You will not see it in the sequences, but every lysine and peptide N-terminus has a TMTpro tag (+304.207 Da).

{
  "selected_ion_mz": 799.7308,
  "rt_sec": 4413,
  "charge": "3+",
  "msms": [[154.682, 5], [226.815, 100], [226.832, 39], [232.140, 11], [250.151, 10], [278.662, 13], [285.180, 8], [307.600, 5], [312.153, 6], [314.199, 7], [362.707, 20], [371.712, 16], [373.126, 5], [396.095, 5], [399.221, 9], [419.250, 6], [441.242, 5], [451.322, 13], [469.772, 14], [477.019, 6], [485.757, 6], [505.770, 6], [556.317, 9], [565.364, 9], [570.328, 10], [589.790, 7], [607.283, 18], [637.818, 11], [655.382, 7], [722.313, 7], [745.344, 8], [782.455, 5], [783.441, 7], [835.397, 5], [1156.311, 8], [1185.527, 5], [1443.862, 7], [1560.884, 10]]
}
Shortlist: {"HNVSLTYEQWLDYPDGR": "90%"}
PTMs: only the fixed ones
Elemental formula: C102[13C]7H158N26[15N]2O33
Mass error: -0.7 ppm
Neutral mass: 2396.171 Da
Identified fragments: 362.707 is b4-H2O²⁺; 607.283 is y5; 371.712 is b4²⁺; 469.772 is b6-H2O²⁺; 278.662 is b2²⁺; 232.140 is y2; 556.317 is b2; 655.382 is b3; 722.313 is y6; 419.250 is b5-H2O²⁺; 835.397 is y7

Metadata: enzyme=trypsin. Instrument for these spectra: Orbitrap Fusion Lumos.